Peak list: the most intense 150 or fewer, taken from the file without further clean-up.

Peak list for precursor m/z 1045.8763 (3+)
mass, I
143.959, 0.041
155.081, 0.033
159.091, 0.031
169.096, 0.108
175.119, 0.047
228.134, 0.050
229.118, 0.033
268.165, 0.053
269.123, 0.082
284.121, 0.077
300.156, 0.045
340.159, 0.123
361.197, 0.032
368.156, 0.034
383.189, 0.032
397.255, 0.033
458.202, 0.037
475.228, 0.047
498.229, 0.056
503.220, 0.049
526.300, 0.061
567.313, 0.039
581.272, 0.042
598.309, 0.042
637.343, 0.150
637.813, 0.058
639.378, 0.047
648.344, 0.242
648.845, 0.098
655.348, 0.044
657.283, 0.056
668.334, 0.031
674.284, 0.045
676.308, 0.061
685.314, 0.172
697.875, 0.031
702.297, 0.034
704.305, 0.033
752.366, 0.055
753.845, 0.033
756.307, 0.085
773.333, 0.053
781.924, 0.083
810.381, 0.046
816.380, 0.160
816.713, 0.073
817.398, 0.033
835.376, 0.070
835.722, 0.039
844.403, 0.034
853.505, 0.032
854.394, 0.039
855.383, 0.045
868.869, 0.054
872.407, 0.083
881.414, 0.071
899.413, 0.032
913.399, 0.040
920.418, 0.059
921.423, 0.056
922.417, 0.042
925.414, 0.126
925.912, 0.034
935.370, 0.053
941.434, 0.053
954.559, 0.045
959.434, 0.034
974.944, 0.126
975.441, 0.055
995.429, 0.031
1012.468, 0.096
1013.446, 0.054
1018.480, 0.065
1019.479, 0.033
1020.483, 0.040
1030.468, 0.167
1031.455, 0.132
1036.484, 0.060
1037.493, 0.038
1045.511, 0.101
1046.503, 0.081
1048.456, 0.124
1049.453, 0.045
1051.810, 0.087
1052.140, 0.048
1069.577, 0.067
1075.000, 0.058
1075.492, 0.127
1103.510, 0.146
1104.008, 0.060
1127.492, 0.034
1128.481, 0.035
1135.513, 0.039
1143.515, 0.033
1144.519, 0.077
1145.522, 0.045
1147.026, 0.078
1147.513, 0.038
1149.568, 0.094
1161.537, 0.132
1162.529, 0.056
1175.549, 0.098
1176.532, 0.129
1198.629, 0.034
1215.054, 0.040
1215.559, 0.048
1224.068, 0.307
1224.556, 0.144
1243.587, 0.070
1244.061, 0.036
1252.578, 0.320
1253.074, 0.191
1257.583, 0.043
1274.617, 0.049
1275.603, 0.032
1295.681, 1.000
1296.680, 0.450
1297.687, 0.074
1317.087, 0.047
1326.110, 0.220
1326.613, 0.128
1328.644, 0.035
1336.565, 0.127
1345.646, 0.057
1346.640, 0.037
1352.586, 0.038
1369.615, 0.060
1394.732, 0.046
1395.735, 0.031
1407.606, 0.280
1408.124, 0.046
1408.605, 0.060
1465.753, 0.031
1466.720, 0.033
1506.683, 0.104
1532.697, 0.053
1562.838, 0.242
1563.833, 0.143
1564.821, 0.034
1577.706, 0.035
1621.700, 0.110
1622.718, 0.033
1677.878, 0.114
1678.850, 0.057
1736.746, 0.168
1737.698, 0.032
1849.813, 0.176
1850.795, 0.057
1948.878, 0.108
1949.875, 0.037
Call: LNENGYEDIIIAIDPAVPEDTTIIEHIK
Match probability: 99%
Precursor error: +1.5 ppm
Bond coverage: 17 of 27
Precursor neutral mass: 3134.607 Da
Residues the ladder does not order: L1-N2, E3-D8, P15-A16, T22-I23, H26-K28
Interpreted peaks: 397.255 (y3), 526.300 (y4), 639.378 (y5), 853.505 (y7), 954.559 (y8), 1069.577 (y9), 1198.629 (y10), 1295.681 (y11), 648.344 (y11 2+), 1394.732 (y12), 697.875 (y12 2+), 1562.838 (y14), 781.924 (y14 2+), 1677.878 (y15), 228.134 (b2), 935.370 (b8), 1048.456 (b9), 1161.537 (b10), 1274.617 (b11), 1345.646 (b12), 674.284 (b6-NH3), 1143.515 (b10-H2O), 1144.519 (b10-NH3), 1257.583 (b11-NH3), 1328.644 (b12-NH3), 268.165 (int PAV), 284.121 (int DPA), 300.156 (int AID), 383.189 (int DPAV), 648.845 (y11 2+ 13C), 1049.453 (b9 13C), 1145.522 (b10-NH3 13C), 1296.680 (y11 13C), 1297.687 (y11 13C2), 1346.640 (b12 13C), 1395.735 (y12 13C), 1563.833 (y14 13C)
Probably mixed in: QLGC(cam)GWAVSAPGNAYFGPGSGSIVLDDVAC(cam)TGHEDYLWR, charge 4, m/z 1046.48; its peaks: 175.119 (y1), 361.197 (y2), 637.343 (y4), 702.297 (b6), 752.366 (y5), 773.333 (b7), 872.407 (b8), 881.414 (y6), 959.434 (b9), 1030.468 (b10), 1075.492 (y8), 1176.532 (y9), 1336.565 (y10), 1407.606 (y11), 1506.683 (y12), 1532.697 (b15), 1621.700 (y13), 1849.813 (y15), 1948.878 (y16)

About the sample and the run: Sample conditions: strain: C57BL/6J; material: feces; treatment: 20% casein protein diet. Proteins were subjected to digestion with trypsin. The measurements used Q Exactive HF as the mass spectrometer and HCD for fragmentation.